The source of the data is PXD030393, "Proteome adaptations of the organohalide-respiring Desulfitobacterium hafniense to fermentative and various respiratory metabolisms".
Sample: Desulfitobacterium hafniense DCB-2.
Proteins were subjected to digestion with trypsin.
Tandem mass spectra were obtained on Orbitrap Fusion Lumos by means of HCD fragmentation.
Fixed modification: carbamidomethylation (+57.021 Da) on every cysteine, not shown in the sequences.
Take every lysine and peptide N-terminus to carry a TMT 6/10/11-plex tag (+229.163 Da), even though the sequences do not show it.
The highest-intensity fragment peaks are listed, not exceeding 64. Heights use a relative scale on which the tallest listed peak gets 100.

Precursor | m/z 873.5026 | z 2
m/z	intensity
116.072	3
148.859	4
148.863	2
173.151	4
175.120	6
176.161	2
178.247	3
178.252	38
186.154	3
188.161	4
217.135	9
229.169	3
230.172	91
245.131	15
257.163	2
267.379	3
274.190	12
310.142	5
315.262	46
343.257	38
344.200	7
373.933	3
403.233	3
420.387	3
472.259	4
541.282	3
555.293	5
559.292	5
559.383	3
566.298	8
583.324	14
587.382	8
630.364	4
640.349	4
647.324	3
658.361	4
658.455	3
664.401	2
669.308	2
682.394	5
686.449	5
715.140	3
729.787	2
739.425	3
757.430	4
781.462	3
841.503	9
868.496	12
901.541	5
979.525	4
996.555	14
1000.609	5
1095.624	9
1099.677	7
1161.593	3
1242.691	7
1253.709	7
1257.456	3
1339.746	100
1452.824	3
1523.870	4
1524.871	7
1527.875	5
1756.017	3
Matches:
1. IPFVQSVVPM(ox)EVR (near certain, 99%)
Mods: oxidation on M10; Molecular formula: C77[13C]4H133N18[15N]O21S; Monoisotopic mass: 1744.9749 Da; Precursor mass error: +9.0 ppm; Share of listed intensity explained: 71%; Bond coverage: 9 of 12; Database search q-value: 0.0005; Protein: Band 7 protein (Dhaf_0815, B8FWZ2); Protein's organism: Desulfitobacterium hafniense; Measured neutral mass: 1744.991 Da
Ions assigned: 1339.746 (y12-CH4SO); 230.172 (cleaved tag); 315.262 (a1); 343.257 (b1); 583.324 (y5-CH4SO); 996.555 (y9-CH4SO); 274.190 (y2); 868.496 (y8-CH4SO); 841.503 (p-CH4SO^2); 1095.624 (y10-CH4SO); 587.382 (b3); 344.200 (int(PFV)); 1242.691 (y11-CH4SO); 1099.677 (b8); 175.120 (y1); 901.541 (b6); 686.449 (b4); 559.292 (int(PFVQS)); 682.394 (y6-CH4SO); 1000.609 (b7); 658.361 (int(PFVQSV)); 472.259 (int(PFVQ)); 658.455 (a4); 559.383 (a3); 781.462 (y7-CH4SO); 403.233 (y3); 647.324 (y5); 257.163 (y2-NH3)